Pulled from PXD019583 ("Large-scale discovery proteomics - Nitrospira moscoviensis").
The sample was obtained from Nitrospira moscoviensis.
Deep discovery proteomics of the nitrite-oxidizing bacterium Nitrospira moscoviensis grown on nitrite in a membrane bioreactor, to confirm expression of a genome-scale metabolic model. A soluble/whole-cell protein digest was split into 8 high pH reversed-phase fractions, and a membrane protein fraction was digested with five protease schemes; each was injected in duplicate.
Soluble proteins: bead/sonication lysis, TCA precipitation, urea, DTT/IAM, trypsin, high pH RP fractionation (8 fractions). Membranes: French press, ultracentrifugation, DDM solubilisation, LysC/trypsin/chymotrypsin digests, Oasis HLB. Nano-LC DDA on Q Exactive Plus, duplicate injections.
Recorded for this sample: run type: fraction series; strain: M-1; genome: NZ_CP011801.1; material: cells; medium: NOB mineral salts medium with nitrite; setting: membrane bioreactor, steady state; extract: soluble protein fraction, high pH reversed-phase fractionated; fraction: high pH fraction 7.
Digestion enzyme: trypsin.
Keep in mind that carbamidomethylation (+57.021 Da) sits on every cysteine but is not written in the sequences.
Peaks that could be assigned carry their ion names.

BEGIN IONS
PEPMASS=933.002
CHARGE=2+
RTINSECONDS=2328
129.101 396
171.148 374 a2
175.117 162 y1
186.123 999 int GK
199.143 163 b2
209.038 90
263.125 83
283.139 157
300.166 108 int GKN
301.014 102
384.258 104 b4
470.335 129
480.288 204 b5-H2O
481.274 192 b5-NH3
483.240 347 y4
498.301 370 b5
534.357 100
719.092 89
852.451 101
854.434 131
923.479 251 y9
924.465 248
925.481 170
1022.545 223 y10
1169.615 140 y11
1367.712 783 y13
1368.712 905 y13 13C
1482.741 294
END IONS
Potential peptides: {"VVGKNPTFVAAALNGNHR": 0.90}
Formula: C82H133N27O23
Monoisotopic mass: 1864.0068 Da
Matched intensity: 72%
Source protein: Cyanate hydratase (cynS, A0A0K2GAS4)
Residues: 27-44
Taxon: Nitrospira moscoviensis